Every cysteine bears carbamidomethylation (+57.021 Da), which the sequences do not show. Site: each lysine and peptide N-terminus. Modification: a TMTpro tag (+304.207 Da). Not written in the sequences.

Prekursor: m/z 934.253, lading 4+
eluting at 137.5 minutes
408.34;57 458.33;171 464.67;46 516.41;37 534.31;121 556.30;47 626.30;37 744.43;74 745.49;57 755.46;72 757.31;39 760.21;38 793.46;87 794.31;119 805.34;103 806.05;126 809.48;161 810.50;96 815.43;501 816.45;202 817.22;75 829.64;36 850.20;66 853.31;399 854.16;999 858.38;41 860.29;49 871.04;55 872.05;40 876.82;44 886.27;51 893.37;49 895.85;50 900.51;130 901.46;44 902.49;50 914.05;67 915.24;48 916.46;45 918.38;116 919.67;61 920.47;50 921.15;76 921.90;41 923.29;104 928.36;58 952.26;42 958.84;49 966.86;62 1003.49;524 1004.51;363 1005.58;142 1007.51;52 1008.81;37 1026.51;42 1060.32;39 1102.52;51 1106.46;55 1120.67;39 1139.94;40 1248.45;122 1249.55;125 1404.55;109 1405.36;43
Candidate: TQPLALPPPPPPPLPLPPPPS[Phospho]PPLADEQPEPR
Confidence in the match: 90%
Theoretical neutral mass: 3732.9857 Da
Explained intensity: 40%
Source protein: Choline kinase alpha (Chka, O54804)
Organism: Mus musculus
Measured neutral mass: 3732.983 Da
Residues whose order the peaks leave open: T1-Q2, P3-L4, L6-L16, P18-D26, Q28-R32
Annotation:
  626.30 y5
  755.46 y6
  854.16 y15++
  902.49 y16++
  534.31 b2
  744.43 b4
  815.43 b5
  900.51 a6
  805.34 y14++ or y15-H3PO4++
  853.31 y7-NH3 or y16-H3PO4++
  1249.55 y23-NH3++ or y23-H2O++
  816.45 b5 isotope

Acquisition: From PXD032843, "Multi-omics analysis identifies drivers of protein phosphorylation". Sample: Mus musculus. Conditions of this sample: strain: Collaborative Cross strains (mixed in multiplex); material: kidney; treatment: fasted 6 hours; extract: Fe-NTA phosphopeptide enrichment; multiplexed samples: male and female mice of 58 Collaborative Cross strains plus pooled reference. The sample was digested using trypsin. Fragmentation was done with CID. Fragment masses are of low resolution, good to about 0.5 m/z.